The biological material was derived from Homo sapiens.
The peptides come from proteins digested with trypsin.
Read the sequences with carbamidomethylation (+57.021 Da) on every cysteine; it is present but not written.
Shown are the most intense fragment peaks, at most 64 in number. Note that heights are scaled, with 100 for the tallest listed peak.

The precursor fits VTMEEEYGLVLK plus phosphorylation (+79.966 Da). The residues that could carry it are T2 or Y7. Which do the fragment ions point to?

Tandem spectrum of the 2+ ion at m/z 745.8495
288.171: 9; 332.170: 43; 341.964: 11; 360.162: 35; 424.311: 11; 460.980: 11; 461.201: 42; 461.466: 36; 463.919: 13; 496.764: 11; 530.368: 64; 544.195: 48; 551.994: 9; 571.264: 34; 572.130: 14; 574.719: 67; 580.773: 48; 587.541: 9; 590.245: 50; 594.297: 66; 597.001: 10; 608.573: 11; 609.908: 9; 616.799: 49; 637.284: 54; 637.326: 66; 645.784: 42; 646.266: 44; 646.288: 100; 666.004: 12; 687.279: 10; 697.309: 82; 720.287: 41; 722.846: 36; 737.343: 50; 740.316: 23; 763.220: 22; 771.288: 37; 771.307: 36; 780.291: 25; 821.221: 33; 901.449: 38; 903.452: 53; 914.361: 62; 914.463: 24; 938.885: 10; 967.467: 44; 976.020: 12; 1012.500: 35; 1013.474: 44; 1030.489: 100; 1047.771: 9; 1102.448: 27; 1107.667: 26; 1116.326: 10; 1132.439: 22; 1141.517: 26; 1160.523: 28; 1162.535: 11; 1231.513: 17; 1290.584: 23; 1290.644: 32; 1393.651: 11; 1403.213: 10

Y7 fits b3 at 332.170, b5 at 590.245 and y8 at 1030.489; the alternative, T2, fails to. Modification site Y7, peptide VTMEEEY(ph)GLVLK.

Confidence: almost certain
Fragment ions: 901.449 -> y7 | 1030.489 -> y8 | 1290.584 -> y10 | 645.784 -> y10^2 | 332.170 -> b3 | 461.201 -> b4 | 590.245 -> b5 | 1132.439 -> b9 | 1231.513 -> b10 | 1012.500 -> y8-H2O | 1013.474 -> y8-NH3 | 1141.517 -> y9-H2O | 571.264 -> y9-H2O^2 | 637.284 -> y10-NH3^2 | 737.343 -> p-NH3^2